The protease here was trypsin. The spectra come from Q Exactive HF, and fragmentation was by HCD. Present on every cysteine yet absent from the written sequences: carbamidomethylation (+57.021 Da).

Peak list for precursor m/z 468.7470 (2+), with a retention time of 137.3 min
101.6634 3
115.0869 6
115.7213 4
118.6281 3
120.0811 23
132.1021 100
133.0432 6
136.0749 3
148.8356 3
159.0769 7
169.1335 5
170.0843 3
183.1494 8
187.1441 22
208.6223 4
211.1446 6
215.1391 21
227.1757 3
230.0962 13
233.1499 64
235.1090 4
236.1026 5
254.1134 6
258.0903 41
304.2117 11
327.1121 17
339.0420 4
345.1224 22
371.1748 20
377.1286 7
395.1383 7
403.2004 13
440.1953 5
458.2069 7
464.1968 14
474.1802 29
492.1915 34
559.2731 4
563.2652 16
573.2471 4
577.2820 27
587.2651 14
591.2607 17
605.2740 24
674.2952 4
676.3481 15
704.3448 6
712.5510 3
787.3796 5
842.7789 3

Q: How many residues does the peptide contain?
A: Residues: 8.

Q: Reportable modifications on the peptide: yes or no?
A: No modification to report.

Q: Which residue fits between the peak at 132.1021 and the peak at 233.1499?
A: Peak-to-peak difference 101.0478; matches threonine (T), residue mass 101.0477.

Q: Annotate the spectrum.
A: 132.1021 is y1; 233.1499 is y2; 211.1446 is b2; 371.1748 is b3; 458.2069 is b4; 605.2740 is b5; 704.3448 is b6; 215.1391 is y2-H2O; 440.1953 is b4-H2O; 587.2651 is b5-H2O; 787.3796 is b7-H2O; 183.1494 is a2; 577.2820 is a5; 676.3481 is a6; 230.0962 is int PC-CO; 235.1090 is int SF; 258.0903 is int PC; 327.1121 is int PCS-H2O; 345.1224 is int PCS; 377.1286 is int CSF-H2O; 395.1383 is int CSF; 492.1915 is int PCSF; 591.2607 is int PCSFV; 120.0811 is imm. F; 133.0432 is imm. C(cam)

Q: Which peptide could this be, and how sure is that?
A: LPCSFVTL
How sure: 99%

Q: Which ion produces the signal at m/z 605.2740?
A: Ion b5 is the peak at m/z 605.2740: the first 5 residues (LPCSF), charge 1+.

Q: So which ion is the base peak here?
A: The peak at m/z 132.1021 is y1: the last residue (L), charge 1+.

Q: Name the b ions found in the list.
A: b2, b3, b4, b5 and b6.

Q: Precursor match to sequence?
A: theoretical_mz=468.7466; error=+0.9 ppm.